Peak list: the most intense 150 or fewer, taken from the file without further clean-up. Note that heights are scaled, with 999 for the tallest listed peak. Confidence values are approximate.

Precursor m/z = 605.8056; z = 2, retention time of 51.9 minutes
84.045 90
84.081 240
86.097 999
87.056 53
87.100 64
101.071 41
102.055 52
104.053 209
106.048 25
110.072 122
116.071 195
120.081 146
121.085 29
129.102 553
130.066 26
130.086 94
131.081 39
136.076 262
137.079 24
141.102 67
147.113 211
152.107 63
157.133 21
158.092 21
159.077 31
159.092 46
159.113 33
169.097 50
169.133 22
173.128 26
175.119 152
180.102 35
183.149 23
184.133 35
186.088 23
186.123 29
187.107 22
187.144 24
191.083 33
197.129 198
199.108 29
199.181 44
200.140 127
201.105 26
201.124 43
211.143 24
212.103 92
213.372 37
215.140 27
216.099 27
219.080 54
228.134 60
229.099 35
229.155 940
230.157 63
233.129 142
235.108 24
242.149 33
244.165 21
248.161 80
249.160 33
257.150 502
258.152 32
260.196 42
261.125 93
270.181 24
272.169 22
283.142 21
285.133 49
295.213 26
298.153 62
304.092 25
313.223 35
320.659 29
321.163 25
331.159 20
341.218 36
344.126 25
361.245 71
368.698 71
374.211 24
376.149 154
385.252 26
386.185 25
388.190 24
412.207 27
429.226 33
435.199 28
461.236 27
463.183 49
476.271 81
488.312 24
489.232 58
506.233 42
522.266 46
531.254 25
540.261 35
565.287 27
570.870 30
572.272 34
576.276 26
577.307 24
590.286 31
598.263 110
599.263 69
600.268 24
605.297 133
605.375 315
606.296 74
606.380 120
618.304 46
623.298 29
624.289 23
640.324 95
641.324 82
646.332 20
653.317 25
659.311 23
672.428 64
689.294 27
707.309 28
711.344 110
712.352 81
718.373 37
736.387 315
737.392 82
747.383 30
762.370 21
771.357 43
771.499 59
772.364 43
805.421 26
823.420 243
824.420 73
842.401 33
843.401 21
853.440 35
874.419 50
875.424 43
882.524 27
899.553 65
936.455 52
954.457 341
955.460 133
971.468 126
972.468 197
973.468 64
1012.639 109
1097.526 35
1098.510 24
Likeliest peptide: LE[+14.0157]MSPYDLTK
Estimated confidence: 90%
Also possible: none found
Molecular formula: C54H87N11O18S | Monoisotopic mass: 1209.5951 Da | Mass error: +1.3 ppm | Share of listed intensity explained: 55% | Bond coverage: 9 of 9 | Source protein: Translation initiation factor IF-1 (infA, A0A1H4NBM7)
Fragment assignments: 86.097 is L/I immonium, 229.155 is a2, 129.102 is y1-H2O, 257.150 is b2, 954.457 is y8, 736.387 is y6, 136.076 is Y immonium, 823.420 is y7, 84.081 is K-NH3 immonium, 147.113 is y1, 104.053 is M immonium, 197.129 is int(LT-H2O), 376.149 is int(PYD), 233.129 is int(PY-CO), 955.460 is y8 M+1, 130.086 is y1-NH3, 261.125 is int(PY), 737.392 is y6 M+1, 476.271 is y4, 248.161 is y2, 824.420 is y7 M+1, 361.245 is y3, 368.698 is y6^2+, 87.100 is L/I immonium M+1, 230.157 is a2 M+1, 489.232 is int(PYDL), 219.080 is int(MS), 936.455 is y8-H2O, 463.183 is int(SPYD), 718.373 is y6-H2O, 540.261 is y9-H2O^2+, 1097.526 is y9, 572.272 is b5, 191.083 is int(MS-CO), 258.152 is b2 M+1, 590.286 is int(PYDLT), 215.140 is int(LT), 137.079 is Y immonium M+1, 388.190 is b3, 187.144 is int(LT-CO)

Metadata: Source species: Maribacter sp. MAR_2009_72. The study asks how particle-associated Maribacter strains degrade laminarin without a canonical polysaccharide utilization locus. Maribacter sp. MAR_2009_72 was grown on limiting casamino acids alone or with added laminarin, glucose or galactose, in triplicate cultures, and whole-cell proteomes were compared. The proteins underwent trypsin digestion. The measurements used Q Exactive HF as the mass spectrometer and HCD for fragmentation.